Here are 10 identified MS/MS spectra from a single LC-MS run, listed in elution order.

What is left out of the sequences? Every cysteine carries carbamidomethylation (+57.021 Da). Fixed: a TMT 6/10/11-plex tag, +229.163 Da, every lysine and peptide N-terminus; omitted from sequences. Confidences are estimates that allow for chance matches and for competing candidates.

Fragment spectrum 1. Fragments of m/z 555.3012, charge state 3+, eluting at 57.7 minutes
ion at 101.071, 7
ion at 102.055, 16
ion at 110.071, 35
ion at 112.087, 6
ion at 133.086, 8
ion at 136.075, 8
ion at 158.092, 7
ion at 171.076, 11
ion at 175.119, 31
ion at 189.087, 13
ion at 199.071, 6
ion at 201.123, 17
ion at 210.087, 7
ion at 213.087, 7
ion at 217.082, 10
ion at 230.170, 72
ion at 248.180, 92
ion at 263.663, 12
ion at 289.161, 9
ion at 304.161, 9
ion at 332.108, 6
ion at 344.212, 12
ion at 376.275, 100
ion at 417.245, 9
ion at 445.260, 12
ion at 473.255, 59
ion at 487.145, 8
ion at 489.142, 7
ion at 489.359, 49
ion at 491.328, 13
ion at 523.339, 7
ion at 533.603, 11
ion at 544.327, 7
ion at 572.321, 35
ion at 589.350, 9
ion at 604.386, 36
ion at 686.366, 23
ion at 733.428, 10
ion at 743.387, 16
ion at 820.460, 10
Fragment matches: imm. E at 102.055, int(TS-H2O) at 171.076, int(TS) at 189.087, int(SE-H2O) at 199.071, int(SE) at 217.082, tag ion at 230.170, int(SED) at 332.108, b1 at 344.212, y1 at 376.275, a2 at 445.260, b2 at 473.255, y2 at 489.359, a3 at 544.327, b3 at 572.321, y3 at 604.386, b4 at 686.366, y4 at 733.428, b5 at 743.387, y5 at 820.460
Putative peptide: NEVNGTSEDIK 0.99
Chemical formula: C64[13C]8H120N16[15N]2O26; Error: -0.8 ppm; Residues whose order the peaks leave open: none

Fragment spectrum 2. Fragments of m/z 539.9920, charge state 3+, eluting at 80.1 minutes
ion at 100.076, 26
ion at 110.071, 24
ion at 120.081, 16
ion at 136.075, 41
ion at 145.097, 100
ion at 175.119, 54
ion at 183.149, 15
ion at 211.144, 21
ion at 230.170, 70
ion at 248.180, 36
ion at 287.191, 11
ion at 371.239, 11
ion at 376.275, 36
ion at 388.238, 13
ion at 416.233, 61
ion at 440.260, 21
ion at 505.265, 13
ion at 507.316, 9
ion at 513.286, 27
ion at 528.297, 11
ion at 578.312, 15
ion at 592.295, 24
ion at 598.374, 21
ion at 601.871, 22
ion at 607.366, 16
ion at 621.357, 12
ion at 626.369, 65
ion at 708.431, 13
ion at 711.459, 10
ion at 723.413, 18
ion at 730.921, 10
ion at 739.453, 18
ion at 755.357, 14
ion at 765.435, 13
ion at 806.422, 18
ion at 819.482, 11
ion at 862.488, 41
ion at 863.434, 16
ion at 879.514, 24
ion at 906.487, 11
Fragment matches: y1 at 175.119, tag ion at 230.170, b1 at 287.191, y3 at 371.239, a2 at 388.238, b2 at 416.233, y8^2 at 440.260, b3 at 513.286, a4 at 598.374, y11^2 at 601.871, y5-NH3 at 607.366, b4 at 626.369, a5 at 711.459, b5 at 739.453, y7-NH3 at 765.435, y8-NH3 at 862.488, y8 at 879.514
Putative peptide: GEPLLPSAPRPVR 0.99
Chemical formula: C70[13C]4H125N20[15N]O19; Error: -1.4 ppm; Residues whose order the peaks leave open: P6-R10, P11-V12

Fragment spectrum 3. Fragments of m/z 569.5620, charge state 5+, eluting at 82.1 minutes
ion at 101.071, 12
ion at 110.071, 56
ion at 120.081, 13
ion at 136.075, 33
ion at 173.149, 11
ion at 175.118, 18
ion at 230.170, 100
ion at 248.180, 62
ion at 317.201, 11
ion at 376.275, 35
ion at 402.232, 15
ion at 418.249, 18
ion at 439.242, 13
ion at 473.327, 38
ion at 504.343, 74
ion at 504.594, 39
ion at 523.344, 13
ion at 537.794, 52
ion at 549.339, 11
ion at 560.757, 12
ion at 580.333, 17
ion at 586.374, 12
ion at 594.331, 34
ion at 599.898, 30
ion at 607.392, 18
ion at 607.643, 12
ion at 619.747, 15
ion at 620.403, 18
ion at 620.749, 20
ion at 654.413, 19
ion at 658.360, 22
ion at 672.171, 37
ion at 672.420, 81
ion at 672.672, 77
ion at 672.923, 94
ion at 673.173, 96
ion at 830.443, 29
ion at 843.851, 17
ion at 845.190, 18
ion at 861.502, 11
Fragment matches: tag ion at 230.170, b1 at 317.201, y1 at 376.275, b2 at 418.249, y2 at 473.327, b9^3 at 549.339, y7^2 at 599.898, b6 at 830.443
Putative peptide: STPLSDTKKPSALKPK 0.90
Chemical formula: C115[13C]20H232N25[15N]5O34; Error: -4.7 ppm; Residues whose order the peaks leave open: P3-D6, T7-K9, P10-K14

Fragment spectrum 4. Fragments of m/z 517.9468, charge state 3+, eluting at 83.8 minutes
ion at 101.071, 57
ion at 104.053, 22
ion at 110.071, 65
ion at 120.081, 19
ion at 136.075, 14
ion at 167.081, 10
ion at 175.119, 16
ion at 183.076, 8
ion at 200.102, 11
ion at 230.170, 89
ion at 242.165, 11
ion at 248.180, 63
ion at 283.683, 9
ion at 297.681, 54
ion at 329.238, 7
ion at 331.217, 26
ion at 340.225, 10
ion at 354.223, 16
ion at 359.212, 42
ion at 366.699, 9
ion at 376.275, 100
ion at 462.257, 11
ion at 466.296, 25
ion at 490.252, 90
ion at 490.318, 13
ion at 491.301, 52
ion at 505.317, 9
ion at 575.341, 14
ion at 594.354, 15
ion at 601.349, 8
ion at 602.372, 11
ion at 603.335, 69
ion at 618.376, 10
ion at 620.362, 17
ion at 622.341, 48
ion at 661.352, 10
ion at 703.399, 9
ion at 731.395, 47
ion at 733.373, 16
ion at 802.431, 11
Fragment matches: imm. Q at 101.071, imm. M at 104.053, int(QA) at 200.102, tag ion at 230.170, a1 at 331.217, b1 at 359.212, y4-H2O^2 at 366.699, y1 at 376.275, a2 at 462.257, b2 at 490.252, y2 at 491.301, a3 at 575.341, b3 at 603.335, y3 at 622.341, a4 at 703.399, b4 at 731.395, y4-NH3 at 733.373, b5 at 802.431
Putative peptide: EMLQAQMDK 0.99
Chemical formula: C60[13C]8H116N14[15N]2O20S2; Error: -1.1 ppm; Residues whose order the peaks leave open: none

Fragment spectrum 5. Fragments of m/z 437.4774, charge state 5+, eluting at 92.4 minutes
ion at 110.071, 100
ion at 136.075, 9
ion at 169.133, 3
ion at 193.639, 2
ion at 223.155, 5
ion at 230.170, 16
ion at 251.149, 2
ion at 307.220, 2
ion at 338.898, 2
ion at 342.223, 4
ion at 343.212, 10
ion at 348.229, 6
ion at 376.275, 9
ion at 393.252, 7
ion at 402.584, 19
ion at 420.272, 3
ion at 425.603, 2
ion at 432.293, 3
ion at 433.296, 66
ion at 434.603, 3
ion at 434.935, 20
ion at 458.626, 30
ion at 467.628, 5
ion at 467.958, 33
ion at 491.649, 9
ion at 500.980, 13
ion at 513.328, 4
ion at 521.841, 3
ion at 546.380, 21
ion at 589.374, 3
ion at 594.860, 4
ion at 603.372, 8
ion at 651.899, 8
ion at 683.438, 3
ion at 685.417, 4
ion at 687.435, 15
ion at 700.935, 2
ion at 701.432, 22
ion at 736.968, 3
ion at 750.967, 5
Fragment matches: imm. H at 110.071, imm. Y at 136.075, b1^2 at 193.639, int(HI-CO) at 223.155, tag ion at 230.170, int(HI) at 251.149, y4^2 at 342.223, b4^2 at 343.212, b5^3 at 348.229, y1 at 376.275, b6^3 at 402.584, y2 at 433.296, b7^3 at 434.935, b8^3 at 467.958, b9^3 at 500.980, b5-NH3^2 at 513.328, b5^2 at 521.841, y3 at 546.380, b6-NH3^2 at 594.860, b6^2 at 603.372, b7^2 at 651.899, y4 at 683.438, b4 at 685.417, b8^2 at 701.432, b9^2 at 750.967
Putative peptide: RLADKYPVVHIGK 0.99
Chemical formula: C93[13C]12H174N23[15N]3O23; Error: -2.4 ppm; Residues whose order the peaks leave open: L2-D4

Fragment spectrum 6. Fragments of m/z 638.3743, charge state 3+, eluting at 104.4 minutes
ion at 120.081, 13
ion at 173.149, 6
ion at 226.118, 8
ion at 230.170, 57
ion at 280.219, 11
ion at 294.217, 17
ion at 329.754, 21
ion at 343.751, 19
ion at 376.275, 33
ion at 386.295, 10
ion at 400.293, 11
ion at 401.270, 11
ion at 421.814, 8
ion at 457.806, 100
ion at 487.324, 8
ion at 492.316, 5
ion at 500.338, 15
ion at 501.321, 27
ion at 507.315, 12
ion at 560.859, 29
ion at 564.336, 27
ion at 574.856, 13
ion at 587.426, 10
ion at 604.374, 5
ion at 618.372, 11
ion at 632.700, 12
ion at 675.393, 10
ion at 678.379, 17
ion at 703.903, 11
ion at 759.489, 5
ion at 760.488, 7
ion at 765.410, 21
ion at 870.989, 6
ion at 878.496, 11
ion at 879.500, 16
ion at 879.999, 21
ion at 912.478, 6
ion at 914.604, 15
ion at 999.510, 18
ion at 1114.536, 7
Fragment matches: imm. F at 120.081, tag ion at 230.170, b1^2 at 294.217, b2^2 at 343.751, y1 at 376.275, b3^2 at 400.293, b4^2 at 457.806, b5-H2O^2 at 492.316, b5^2 at 501.321, y2 at 507.315, y3 at 564.336, b6^2 at 574.856, b1 at 587.426, b7^2 at 618.372, precursor-NH3^3 at 632.700, b8^2 at 675.393, y4 at 678.379, b9^2 at 703.903, y5 at 765.410, y6 at 912.478, b4 at 914.604, y7 at 999.510, y8 at 1114.536
Putative peptide: KVLDSFSNGMK 0.99
Chemical formula: C77[13C]12H148N17[15N]3O23S; Error: -2.6 ppm; Residues whose order the peaks leave open: none

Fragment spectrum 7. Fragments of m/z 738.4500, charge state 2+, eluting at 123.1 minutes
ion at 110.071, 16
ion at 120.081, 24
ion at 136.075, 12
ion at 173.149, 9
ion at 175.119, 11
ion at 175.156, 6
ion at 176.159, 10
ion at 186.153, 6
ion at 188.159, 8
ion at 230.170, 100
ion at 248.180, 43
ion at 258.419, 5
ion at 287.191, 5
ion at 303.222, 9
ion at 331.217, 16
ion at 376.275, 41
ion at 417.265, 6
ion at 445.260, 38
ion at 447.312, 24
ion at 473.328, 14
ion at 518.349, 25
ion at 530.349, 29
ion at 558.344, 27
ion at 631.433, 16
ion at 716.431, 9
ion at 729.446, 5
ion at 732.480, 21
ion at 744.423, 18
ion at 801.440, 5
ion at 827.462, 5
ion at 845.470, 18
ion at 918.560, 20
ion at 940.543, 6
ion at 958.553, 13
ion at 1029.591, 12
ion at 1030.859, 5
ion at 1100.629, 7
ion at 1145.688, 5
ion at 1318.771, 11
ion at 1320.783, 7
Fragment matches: tag ion at 230.170, a1 at 303.222, b1 at 331.217, y1 at 376.275, a2 at 417.265, b2 at 445.260, y2 at 447.312, y3 at 518.349, a3 at 530.349, b3 at 558.344, y4 at 631.433, a4 at 716.431, precursor-H2O^2 at 729.446, y5 at 732.480, b4 at 744.423, b5-H2O at 827.462, b5 at 845.470, y6 at 918.560, b6-H2O at 940.543, b6 at 958.553, b7 at 1029.591, b8 at 1100.629, y8 at 1145.688
Putative peptide: TNIWTLAAK 0.99
Chemical formula: C63[13C]8H116N14[15N]2O17; Error: -4.0 ppm; Residues whose order the peaks leave open: none

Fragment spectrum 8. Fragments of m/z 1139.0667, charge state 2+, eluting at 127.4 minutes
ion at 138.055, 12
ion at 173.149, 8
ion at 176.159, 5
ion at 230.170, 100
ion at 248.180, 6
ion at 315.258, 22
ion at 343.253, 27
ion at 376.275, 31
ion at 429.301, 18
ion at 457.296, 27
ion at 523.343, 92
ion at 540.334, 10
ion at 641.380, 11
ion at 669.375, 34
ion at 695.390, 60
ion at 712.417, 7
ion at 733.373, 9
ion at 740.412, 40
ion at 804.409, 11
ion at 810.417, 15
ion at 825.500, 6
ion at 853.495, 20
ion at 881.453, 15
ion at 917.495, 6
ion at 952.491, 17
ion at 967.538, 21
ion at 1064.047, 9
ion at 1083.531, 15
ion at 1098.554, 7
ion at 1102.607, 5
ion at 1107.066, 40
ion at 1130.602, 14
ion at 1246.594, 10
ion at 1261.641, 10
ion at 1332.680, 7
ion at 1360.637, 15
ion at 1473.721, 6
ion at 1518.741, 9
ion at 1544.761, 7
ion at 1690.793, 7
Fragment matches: tag ion at 230.170, a1 at 315.258, b1 at 343.253, y1 at 376.275, a2 at 429.301, b2 at 457.296, y2 at 523.343, b3-CH4SO at 540.334, b4-CH4SO at 669.375, y4 at 695.390, b4 at 733.373, b5-CH4SO at 740.412, b5 at 804.409, y5 at 810.417, b6-CH4SO at 853.495, y6 at 881.453, b6 at 917.495, y7 at 952.491, b7-CH4SO at 967.538, y8 at 1083.531, precursor-CH4SO^2 at 1107.066, b8-CH4SO at 1130.602, y9 at 1246.594, b9-CH4SO at 1261.641, b10-CH4SO at 1332.680, y10 at 1360.637, y11 at 1473.721, b12-CH4SO at 1518.741, y12 at 1544.761, b14-CH4SO at 1690.793
Putative peptide: LNM(ox)EAINYMAADGDFK 0.99
Chemical formula: C94[13C]8H159N21[15N]2O31S2; Error: -1.5 ppm; Residues whose order the peaks leave open: M3-E4, G13-D14

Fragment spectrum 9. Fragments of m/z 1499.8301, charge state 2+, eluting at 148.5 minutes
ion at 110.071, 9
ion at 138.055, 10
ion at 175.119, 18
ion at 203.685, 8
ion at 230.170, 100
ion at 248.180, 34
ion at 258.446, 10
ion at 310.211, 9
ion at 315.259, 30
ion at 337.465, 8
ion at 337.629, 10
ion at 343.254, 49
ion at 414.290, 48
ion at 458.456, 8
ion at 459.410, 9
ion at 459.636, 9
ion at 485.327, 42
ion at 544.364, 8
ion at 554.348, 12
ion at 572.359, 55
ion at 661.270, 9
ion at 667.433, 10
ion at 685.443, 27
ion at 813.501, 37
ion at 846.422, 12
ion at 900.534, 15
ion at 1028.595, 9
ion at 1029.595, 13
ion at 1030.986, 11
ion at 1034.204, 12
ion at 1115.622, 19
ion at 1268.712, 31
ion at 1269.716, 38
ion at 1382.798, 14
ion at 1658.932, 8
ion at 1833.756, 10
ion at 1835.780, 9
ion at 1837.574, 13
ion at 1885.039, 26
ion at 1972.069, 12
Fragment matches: y1 at 175.119, tag ion at 230.170, int(LPV) at 310.211, a1 at 315.259, b1 at 343.254, b2 at 414.290, b3 at 485.327, a4 at 544.364, b4-H2O at 554.348, b4 at 572.359, b5-H2O at 667.433, b5 at 685.443, b6 at 813.501, y7 at 846.422, b7 at 900.534, b8 at 1028.595, b9 at 1115.622, y11 at 1268.712, y11 isotope at 1269.716
Putative peptide: IAASLQSQSPEYLLPVLIQAAQLCR 0.99
Chemical formula: C131[13C]4H225N34[15N]O39S; Error: -2.3 ppm; Residues whose order the peaks leave open: P10-L14, P15-I18, Q19-C24

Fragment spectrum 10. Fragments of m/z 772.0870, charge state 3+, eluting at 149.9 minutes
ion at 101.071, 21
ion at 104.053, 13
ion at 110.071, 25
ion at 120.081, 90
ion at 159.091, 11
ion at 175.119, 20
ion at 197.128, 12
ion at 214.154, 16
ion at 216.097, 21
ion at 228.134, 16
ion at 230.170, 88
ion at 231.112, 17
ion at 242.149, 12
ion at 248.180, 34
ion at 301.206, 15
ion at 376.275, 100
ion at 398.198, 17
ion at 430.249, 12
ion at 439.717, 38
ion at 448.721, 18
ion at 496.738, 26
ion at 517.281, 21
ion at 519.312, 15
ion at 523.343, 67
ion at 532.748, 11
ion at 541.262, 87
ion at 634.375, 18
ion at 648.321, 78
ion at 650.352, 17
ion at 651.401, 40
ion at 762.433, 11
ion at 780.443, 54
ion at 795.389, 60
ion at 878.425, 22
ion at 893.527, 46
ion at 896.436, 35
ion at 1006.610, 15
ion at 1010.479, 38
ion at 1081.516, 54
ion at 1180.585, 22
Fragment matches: imm. Q at 101.071, imm. M at 104.053, imm. F at 120.081, int(QI-CO) at 214.154, int(TN) at 216.097, int(VQ) at 228.134, tag ion at 230.170, int(QI) at 242.149, b1 at 301.206, y1 at 376.275, b2 at 430.249, b3 at 517.281, y2 at 523.343, y3-NH3 at 634.375, b4 at 648.321, y3 at 651.401, y4-H2O at 762.433, y4 at 780.443, b5 at 795.389, b6-H2O at 878.425, y5 at 893.527, b6 at 896.436, y6 at 1006.610, b7 at 1010.479, b8 at 1081.516, b9 at 1180.585
Putative peptide: AESMFTNAVQILEQFK 0.99
Chemical formula: C99[13C]8H170N22[15N]2O30S; Error: -2.3 ppm; Residues whose order the peaks leave open: none

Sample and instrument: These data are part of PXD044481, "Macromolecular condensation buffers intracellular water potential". Sample from Mus musculus. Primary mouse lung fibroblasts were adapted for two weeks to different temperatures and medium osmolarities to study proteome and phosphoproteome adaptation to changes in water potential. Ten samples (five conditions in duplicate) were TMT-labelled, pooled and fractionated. Experimental condition: material: primary lung fibroblasts; tmt channels: control, hypoosmotic, hyperosmotic, low temperature, high temperature (duplicates) mixed in one run. Digested with trypsin. The instrument in this experiment was Q Exactive; ions were fragmented by HCD.